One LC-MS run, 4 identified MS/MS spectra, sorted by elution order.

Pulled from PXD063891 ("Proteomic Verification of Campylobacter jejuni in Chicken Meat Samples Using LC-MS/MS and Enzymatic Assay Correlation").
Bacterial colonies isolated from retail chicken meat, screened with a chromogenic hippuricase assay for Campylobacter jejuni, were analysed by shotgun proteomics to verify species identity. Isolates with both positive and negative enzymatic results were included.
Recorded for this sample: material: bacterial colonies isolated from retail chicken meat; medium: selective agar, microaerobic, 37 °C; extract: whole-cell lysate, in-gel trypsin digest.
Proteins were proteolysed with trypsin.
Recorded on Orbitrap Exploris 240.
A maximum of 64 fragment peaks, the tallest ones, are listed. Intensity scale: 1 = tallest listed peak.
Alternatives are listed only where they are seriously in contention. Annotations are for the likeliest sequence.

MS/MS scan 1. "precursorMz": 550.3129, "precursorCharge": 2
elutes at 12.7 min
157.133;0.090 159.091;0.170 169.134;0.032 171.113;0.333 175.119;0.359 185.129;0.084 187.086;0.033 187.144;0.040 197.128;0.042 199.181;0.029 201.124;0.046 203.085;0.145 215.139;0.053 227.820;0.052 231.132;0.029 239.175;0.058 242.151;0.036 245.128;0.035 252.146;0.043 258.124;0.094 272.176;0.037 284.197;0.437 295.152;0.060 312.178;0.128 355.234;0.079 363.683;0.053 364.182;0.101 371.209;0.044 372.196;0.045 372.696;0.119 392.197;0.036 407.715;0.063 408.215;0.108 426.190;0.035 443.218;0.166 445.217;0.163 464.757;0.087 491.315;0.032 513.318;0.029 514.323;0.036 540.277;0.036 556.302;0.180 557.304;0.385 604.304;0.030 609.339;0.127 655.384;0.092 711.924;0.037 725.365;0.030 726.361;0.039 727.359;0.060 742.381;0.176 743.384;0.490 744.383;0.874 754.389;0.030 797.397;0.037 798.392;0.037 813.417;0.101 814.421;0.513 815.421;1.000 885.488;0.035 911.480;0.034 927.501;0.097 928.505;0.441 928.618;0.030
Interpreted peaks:
- 175.119: y1 +R
- 312.178: y2 +H
- 443.218: y3 +M
- 556.302: y4 +L
- 742.381: y5 +W
- 813.417: y6 +A
- 171.113: b2 +GL
- 284.197: b3 +L
- 355.234: b4 +A
- 295.152: y2-17
- 426.190: y3-17
- 371.209: LAW internal
- 159.091: W immonium
- 557.304: y4 iso1
- 743.384: y5 iso1
- 744.383: y5 iso2
- 814.421: y6 iso1
- 815.421: y6 iso2
Suggested sequence: GLLAWLMHR as its M+3 isotope
Probability correct: 0.99
Molecular formula: C51H81N15O10S
Calculated monoisotopic mass: 1095.6012 Da
Explained intensity: 65%

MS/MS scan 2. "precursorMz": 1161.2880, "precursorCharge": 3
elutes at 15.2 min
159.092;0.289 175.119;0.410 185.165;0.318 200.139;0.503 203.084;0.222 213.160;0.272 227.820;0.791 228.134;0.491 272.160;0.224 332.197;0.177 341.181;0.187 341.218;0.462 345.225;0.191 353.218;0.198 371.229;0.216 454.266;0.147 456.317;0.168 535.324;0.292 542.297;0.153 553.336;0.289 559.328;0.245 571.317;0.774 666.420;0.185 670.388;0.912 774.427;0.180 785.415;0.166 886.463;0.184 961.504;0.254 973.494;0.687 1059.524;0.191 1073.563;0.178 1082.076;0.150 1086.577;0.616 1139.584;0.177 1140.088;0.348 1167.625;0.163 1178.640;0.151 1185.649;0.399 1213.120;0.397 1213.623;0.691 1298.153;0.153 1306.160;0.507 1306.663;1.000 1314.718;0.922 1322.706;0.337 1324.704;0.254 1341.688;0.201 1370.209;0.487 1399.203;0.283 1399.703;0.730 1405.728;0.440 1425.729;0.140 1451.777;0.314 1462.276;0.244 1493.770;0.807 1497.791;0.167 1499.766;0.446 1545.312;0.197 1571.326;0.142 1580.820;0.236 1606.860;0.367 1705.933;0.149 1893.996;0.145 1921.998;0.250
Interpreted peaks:
- 175.119: y1 +R
- 345.225: y3 +AV
- 571.317: y5 +PE
- 670.388: y6 +V
- 785.415: y7 +D
- 886.463: y8 +T
- 973.494: y9 +S
- 1086.577: y10 +I
- 1185.649: y11 +V
- 1322.706: y12 +H
- 1493.770: y14 +GN
- 1606.860: y15 +I
- 1705.933: y16 +V
- 1921.998: y18 +SE
- 961.504: y18^2
- 1082.076: y20^2 +QL
- 1139.584: y21^2 +D
- 1213.120: y22^2 +F
- 1306.160: y23^2 +W
- 1399.203: y24^2 +W
- 213.160: b2 +VL
- 371.229: b4 +TG
- 1073.563: y20-17^2
- 353.218: b4-18
- 553.336: b6-18
- 666.420: b7-18
- 1140.088: b20-17^2
- 185.165: a2
- 272.160: LTG internal
- 159.092: W immonium
- 1213.623: y22^2 iso1
- 1306.663: y23^2 iso1
- 1399.703: y24^2 iso1
Suggested sequence: VLTGLSLWWFDQLSEVIGNHVISTDVPEAVR as its M+1 isotope
Probability correct: 0.99
Molecular formula: C160H246N40O47
Calculated monoisotopic mass: 3479.8089 Da
Explained intensity: 59%

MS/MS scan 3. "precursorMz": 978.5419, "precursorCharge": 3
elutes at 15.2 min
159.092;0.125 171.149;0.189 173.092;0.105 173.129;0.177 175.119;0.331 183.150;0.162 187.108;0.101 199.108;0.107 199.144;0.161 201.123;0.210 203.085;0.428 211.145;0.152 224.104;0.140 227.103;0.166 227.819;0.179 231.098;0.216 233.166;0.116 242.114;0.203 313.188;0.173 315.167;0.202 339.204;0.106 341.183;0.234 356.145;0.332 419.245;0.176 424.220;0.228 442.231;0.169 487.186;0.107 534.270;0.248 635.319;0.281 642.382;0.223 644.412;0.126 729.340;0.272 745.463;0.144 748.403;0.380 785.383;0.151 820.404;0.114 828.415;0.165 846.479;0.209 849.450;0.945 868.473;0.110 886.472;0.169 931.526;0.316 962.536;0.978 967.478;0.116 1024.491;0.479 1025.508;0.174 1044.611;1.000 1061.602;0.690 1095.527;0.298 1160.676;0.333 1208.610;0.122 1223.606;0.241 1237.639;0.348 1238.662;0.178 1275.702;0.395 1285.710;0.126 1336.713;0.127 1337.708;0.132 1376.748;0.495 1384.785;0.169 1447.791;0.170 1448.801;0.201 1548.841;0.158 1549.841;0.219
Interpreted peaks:
- 175.119: y1 +R
- 419.245: y3 +ML
- 534.270: y4 +D
- 635.319: y5 +T
- 748.403: y6 +I
- 849.450: y7 +T
- 962.536: y8 +L
- 1061.602: y9 +V
- 1160.676: y10 +V
- 1275.702: y11 +D
- 1376.748: y12 +T
- 1447.791: y13 +A
- 1548.841: y14 +T
- 199.144: b2 +VV
- 644.412: b6
- 745.463: b7 +T
- 931.526: b9 +GE
- 1044.611: b10 +I
- 1285.710: b13 +PSG
- 1384.785: b14 +V
- 171.149: a2
- 173.092: TA internal
- 173.129: VT-28 internal
- 183.150: IP-28 internal
- 201.123: VT internal
- 211.145: IP internal
- 224.104: PSG-18 internal
- 242.114: PSG internal
- 341.183: PSGV internal
- 442.231: PSGVT internal
- 1448.801: y13 iso1
- 1549.841: y14 iso1
Suggested sequence: VVGFKLTGEIPSGVTATDVVLTITDMLR as its M+1 isotope
Probability correct: 0.99
Molecular formula: C131H222N32O41S
Calculated monoisotopic mass: 2931.5991 Da
Explained intensity: 61%

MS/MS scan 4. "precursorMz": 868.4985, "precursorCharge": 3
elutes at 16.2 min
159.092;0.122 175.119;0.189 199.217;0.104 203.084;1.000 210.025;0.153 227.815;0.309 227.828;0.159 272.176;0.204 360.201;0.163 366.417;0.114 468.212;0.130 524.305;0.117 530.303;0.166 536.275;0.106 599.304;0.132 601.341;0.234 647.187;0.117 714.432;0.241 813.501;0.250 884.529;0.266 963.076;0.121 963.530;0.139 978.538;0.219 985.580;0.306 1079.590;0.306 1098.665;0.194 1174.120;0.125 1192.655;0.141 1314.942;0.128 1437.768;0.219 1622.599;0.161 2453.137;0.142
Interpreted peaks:
- 175.119: y1 +R
- 360.201: y3 +GQ
- 530.303: y5 +AV
- 601.341: y6 +A
- 714.432: y7 +I
- 813.501: y8 +V
- 884.529: y9 +A
- 985.580: y10 +T
- 1098.665: y11 +L
- 599.304: b6
- 963.530: b10
- 468.212: b5-18
- 524.305: PVIVD internal
Suggested sequence: EAGLDLPAPVIVDTLLTAVIAAVGQR as its M+1 isotope
Probability correct: 0.90
Molecular formula: C117H200N30O36
Calculated monoisotopic mass: 2601.4742 Da
Explained intensity: 39%